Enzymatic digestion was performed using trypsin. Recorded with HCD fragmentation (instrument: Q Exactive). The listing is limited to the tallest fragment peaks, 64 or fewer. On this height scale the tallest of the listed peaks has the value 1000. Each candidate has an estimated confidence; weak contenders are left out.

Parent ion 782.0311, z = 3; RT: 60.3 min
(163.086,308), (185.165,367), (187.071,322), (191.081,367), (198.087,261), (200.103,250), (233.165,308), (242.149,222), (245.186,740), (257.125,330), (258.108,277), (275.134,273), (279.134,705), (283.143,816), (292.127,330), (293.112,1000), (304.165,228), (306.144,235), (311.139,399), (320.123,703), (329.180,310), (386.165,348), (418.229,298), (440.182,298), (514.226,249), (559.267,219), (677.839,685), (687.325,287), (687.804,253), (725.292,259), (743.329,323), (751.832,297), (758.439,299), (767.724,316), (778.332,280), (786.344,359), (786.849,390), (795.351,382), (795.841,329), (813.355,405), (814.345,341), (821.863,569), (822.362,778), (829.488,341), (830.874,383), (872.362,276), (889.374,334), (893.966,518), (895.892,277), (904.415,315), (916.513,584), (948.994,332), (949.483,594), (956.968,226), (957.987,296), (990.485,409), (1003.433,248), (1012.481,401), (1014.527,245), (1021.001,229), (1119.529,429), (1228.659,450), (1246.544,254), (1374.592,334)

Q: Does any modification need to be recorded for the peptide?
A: Modifications to report: none.

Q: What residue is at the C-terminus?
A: Leucine or isoleucine (L/I)

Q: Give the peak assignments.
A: y2 +IL = 245.186; b2 +AD = 187.071; b3 +A = 258.108; b4 +Q = 386.165; b5 +Q = 514.226; b8 +NNF = 889.374; b9 +N = 1003.433; b11 +KD = 1246.544; b12 +Q = 1374.592; b12^2 = 687.804; b13^2 +Q = 751.832; b14^2 +S = 795.351; b15^2 +A = 830.874; b16^2 +F = 904.415; b7-17 = 725.292; b8-17 = 872.362; b13-17^2 = 743.329; b14-18^2 = 786.344; b14-17^2 = 786.849; b15-18^2 = 821.863; b15-17^2 = 822.362; b16-17^2 = 895.892; int. SAF = 306.144; int. FYE = 440.182

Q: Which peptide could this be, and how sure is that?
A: ADAQQNNFNKDQQSAFYEIL
Confidence: 99%

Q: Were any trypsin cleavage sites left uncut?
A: 1 missed, following K10.

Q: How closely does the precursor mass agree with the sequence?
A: The theoretical value, m/z 782.0329, yields a relative error of -2.3 ppm.

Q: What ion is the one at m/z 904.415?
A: m/z 904.415 = b16^2; the first 16 residues (ADAQQNNFNKDQQSAF), charge 2+.

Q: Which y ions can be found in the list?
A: y2.